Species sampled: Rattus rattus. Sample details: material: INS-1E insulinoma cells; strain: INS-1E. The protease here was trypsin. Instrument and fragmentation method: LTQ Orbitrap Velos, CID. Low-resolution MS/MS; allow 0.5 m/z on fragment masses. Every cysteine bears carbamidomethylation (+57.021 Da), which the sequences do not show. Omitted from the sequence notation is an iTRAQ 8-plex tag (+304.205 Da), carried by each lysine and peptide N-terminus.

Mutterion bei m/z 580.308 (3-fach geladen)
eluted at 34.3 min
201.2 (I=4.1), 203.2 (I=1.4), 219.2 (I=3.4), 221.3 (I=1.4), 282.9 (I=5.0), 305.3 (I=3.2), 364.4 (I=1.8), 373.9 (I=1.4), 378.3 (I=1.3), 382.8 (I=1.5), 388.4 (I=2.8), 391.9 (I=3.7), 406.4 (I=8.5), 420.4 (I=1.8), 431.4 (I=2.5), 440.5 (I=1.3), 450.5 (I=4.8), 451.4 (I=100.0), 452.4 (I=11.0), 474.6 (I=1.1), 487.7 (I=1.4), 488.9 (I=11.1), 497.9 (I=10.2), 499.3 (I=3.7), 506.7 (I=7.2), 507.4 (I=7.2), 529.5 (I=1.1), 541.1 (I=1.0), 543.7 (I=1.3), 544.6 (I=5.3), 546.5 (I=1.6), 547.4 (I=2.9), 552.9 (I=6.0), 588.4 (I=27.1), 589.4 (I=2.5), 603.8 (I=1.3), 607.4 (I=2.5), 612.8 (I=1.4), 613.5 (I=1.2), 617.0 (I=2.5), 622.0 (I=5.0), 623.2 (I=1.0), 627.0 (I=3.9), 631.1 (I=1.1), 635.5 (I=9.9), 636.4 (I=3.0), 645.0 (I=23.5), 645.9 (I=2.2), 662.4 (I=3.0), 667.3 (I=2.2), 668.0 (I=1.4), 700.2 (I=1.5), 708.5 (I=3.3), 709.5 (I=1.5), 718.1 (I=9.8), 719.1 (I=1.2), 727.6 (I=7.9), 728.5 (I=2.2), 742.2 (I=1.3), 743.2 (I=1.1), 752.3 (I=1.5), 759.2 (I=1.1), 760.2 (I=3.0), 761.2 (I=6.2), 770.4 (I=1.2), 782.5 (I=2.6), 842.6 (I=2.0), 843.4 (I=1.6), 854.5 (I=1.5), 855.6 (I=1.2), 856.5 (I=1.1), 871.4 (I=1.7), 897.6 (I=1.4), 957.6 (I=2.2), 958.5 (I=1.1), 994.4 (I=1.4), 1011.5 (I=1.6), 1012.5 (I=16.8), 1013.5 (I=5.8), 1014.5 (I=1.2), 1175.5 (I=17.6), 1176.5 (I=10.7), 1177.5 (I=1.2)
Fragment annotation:
282.9 y_2++
391.9 b_4++
406.4 b_1+
451.4 y_1+
452.4 y_1+ isotope
497.9 b_6-H2O++
507.4 b_2+
547.4 y_2-NH3+
552.9 y_6++
588.4 b_7++
607.4 a_3+
617.0 y_7++
635.5 b_3+
636.4 b_3+ isotope
645.0 b_8++
727.6 y_3+
728.5 y_3+ isotope
782.5 b_4+
842.6 y_4+
957.6 y_5+
958.5 y_5+ isotope
1012.5 b_6+
1013.5 b_6+ isotope
1175.5 b_7+
1176.5 b_7+ isotope
Top hit: TTQM(+15.99)DDYLK
Confidence: 0.99
Intensity explained: 68%
Backbone bonds with an ion: 8 of 8
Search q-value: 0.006
Precursor neutral mass: 1737.902 Da
Specificity: one end was not made by the enzyme